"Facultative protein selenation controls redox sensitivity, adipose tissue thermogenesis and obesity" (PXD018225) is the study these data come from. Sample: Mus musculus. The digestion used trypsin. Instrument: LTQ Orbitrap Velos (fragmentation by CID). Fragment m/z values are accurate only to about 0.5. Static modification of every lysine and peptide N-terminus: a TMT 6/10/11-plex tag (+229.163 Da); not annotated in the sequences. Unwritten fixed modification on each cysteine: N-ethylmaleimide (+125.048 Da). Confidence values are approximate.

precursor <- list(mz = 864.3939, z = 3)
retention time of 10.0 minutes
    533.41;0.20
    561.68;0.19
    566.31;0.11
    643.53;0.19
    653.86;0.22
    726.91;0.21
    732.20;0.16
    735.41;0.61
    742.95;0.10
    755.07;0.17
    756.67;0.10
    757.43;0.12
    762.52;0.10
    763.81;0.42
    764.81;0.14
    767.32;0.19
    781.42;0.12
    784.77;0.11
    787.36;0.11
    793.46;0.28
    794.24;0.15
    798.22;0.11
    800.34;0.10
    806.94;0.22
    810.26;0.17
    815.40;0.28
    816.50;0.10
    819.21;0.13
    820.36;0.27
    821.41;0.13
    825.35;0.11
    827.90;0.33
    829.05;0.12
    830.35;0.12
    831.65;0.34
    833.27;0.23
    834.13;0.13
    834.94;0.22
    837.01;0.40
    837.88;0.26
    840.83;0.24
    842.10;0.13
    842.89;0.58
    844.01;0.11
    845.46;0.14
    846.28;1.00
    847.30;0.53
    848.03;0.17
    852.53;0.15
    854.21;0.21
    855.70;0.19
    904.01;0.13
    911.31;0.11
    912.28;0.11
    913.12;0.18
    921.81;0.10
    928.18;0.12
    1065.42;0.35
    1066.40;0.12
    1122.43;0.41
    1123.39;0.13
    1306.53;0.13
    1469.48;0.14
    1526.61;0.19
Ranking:
- RNM(+15.99)GGPYGGGNYGPGGSGGSGGYGGR (confidence 60%)
- RNMGGP(+15.99)YGGGNYGPGGSGGSGGYGGR (confidence 10%)
- another sequence or form (confidence 30%)
Same sequence; the site is what is uncertain.
Assigned peaks for the leading candidate: 566.31 (y6) | 767.32 (y9) | 854.21 (y10) | 911.31 (y11) | 1065.42 (y13) | 533.41 (y13^2) | 1122.43 (y14) | 561.68 (y14^2) | 643.53 (y15^2) | 757.43 (y18^2) | 1306.53 (b11) | 653.86 (b11^2) | 1469.48 (b12) | 735.41 (b12^2) | 1526.61 (b13) | 763.81 (b13^2) | 840.83 (b15^2) | 913.12 (b17^2) | 904.01 (b17-H2O^2) | 1066.40 (y13 13C) | 1123.39 (y14 13C)